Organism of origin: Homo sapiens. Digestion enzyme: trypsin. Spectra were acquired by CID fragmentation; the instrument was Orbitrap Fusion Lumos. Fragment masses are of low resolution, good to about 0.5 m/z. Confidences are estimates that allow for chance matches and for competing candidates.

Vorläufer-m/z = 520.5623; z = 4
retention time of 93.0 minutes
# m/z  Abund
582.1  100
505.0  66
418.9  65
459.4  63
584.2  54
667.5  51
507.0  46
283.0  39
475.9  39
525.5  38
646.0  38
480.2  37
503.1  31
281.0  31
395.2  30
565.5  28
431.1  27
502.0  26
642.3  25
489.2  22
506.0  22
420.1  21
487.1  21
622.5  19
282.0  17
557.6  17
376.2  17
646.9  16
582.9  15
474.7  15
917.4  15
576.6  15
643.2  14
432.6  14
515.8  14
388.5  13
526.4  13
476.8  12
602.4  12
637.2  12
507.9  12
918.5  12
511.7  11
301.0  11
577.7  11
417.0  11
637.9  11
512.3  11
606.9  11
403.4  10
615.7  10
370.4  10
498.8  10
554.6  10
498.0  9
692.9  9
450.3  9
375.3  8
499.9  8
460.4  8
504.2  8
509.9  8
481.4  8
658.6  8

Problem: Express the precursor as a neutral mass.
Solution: Mass (neutral) 2078.220 Da, computed as (m/z − 1.00728) × 4.

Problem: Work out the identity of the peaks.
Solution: y(1) at 376.2, y(2) at 489.2, y(3) at 602.4, y(5)^2+ at 418.9, y(6)^2+ at 475.9, y(7)^2+ at 525.5, y(8)^2+ at 582.1, y(9)^2+ at 646.0, y(10)^3+ at 480.2, b(6) at 642.3, b(7)^2+ at 395.2, b(8) at 917.4, b(8)^2+ at 459.4, b(9)^2+ at 515.8, b(10)^2+ at 565.5, b(11)^2+ at 622.5, b(9)-18^2+ at 507.0, b(6) isotope at 643.2

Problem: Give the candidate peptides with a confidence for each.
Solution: {"RVLSGEFQIVNPHLLK[TMT6plex]": "99%"}

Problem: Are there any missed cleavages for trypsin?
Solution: The chain stayed uncut after R1, which makes 1.

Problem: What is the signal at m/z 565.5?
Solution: The peak at m/z 565.5 comes from b(10)^2+, that is, the first 10 residues (RVLSGEFQIV), charge 2+.

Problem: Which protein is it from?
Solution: Ribonucleoside-diphosphate reductase large subunit (RRM1, P23921), residues 628 to 643.

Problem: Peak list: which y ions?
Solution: y1, y2, y3, y5, y6, y7, y8, y9 and y10.